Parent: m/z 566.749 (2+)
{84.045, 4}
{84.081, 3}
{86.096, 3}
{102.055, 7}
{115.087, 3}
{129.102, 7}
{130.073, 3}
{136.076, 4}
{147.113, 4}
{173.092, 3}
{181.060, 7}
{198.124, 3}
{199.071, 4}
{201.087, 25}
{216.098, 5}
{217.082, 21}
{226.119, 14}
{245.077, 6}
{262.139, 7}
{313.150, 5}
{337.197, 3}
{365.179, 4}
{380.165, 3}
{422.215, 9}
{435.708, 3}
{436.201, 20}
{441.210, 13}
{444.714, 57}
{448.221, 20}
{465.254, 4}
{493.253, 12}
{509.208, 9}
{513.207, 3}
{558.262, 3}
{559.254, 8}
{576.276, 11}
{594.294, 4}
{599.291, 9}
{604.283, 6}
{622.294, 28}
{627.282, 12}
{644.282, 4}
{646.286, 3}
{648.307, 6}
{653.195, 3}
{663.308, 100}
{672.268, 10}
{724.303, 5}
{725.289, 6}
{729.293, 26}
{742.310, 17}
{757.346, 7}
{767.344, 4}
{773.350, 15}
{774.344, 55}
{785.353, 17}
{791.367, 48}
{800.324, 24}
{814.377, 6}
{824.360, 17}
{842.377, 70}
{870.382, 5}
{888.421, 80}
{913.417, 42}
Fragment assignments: 84.045 is immonium E-18 | 84.081 is immonium K-17 | 102.055 is immonium E | 129.102 is y1-18 | 147.113 is y1 | 198.124 is PQ-28 internal | 216.098 is QS internal | 217.082 is a2 | 226.119 is PQ internal | 245.077 is b2 | 262.139 is y2 | 313.150 is PQS internal | 435.708 is y7-18^2 | 436.201 is y7-17^2 | 441.210 is PQSQ internal | 444.714 is y7^2 | 448.221 is y3 | 558.262 is y4-18 | 559.254 is y4-17 | 576.276 is y4 | 646.286 is y5-17 | 663.308 is y5 | 742.310 is PQSQWD internal | 773.350 is y6-18 | 774.344 is y6-17 | 791.367 is y6 | 888.421 is y7
Call: DEPQSQWDK (confidence 99%)
Molecular formula: C48H69N13O19; Calculated monoisotopic mass: 1131.4833 Da; Cleavages seen: 7 of 8; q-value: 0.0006; Source protein: Apolipoprotein A-I (Apoa1, Q00623); Protein's organism: Mus musculus; Residues whose order the peaks leave open: D1-E2

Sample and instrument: Species: Mus musculus. Sample conditions: strain: CBB6F1; material: mandible (dentary); genotype: wild type; treatment: post-mortem at 21 °C; time: 24 h post-mortem. Proteins were digested with trypsin. Mass spectrometer used: Q Exactive.